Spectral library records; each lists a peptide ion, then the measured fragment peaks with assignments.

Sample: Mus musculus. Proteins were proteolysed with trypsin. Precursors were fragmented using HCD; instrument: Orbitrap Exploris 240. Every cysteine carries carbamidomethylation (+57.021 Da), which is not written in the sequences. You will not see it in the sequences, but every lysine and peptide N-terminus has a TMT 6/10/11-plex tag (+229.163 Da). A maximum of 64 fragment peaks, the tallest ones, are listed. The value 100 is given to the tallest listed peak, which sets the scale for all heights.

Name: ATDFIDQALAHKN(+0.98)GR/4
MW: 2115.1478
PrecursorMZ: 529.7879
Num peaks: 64
110.070 10 Imm-H
112.085 2 Imm-R-NH3
120.079 42 Imm-F
133.059 7
157.131 2
172.106 2
175.116 5 y1
209.100 2 internal-AH
215.111 2 y2-NH3
229.115 3 internal-ID
230.166 15 cleaved tag
232.137 40 y2
244.089 8 internal-DQ
248.176 4
273.208 2 a1
281.162 3 y5 3+
301.157 2
301.202 4 b1
313.239 2
315.125 4 internal-DQA
329.151 2 y3-H2O
347.162 11 y3
352.711 5 y4 2+
366.212 2 y8 3+
376.270 3
402.249 4 b2
403.224 2
421.239 9 y5 2+
445.249 2
445.290 3 internal-KN(+0.98)-CO
447.305 2
456.757 14 y6 2+
473.285 2 internal-KN(+0.98)
513.298 14 y7 2+
516.270 2
517.274 100 b3
548.816 15 y8 2+
566.352 2 internal-AHK
603.839 3
604.332 12 y9-NH3 2+
610.341 3 internal-HKN(+0.98)
612.844 10 y9 2+
636.345 11 a4
661.351 2 y10-H2O 2+
661.846 3 y10-NH3 2+
664.340 69 b4
670.357 14 y10 2+
681.377 4 internal-AHKN(+0.98)
704.414 2 y4
749.425 3 a5
777.421 9 b5
794.460 4
841.470 2 y5
865.494 3
892.446 12 b6
912.504 3 y6
976.524 2
993.552 2
1020.504 2 b7
1091.538 2 b8
1108.576 4
1182.585 2
1183.585 2
1184.594 2
Chance of being right: 0.99